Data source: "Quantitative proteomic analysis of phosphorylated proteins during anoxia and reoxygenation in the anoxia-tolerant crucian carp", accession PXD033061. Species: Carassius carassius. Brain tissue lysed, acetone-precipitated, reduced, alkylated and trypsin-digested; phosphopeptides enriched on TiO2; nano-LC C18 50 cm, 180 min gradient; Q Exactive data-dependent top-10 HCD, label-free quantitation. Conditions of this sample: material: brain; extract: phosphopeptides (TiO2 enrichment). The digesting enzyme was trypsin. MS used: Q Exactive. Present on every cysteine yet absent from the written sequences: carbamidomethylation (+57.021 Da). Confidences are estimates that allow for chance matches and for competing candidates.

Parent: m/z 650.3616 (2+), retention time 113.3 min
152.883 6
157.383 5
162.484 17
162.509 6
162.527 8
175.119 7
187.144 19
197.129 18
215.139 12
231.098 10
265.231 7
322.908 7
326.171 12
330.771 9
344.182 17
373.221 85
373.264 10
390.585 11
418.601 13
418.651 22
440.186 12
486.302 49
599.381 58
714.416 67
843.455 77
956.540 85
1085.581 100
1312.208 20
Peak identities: 175.119 y1; 187.144 a2; 197.129 b2-H2O; 215.139 b2; 231.098 internal TE; 326.171 b3-H2O; 344.182 b3; 373.221 y3; 486.302 y4; 599.381 y5; 714.416 y6; 843.455 y7; 956.540 y8; 1085.581 y9
Candidate: LTELEDLLPTR
Assignment confidence: 99%
Molecular formula: C57H98N14O20
Share of listed intensity explained: 80%
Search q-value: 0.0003
Source protein: DnaJ homolog subfamily A member 2 (LOC113106180, A0A6P6PRC6)
Precursor neutral mass: 1298.709 Da
Stretches of unproven order: L1-T2, P9-T10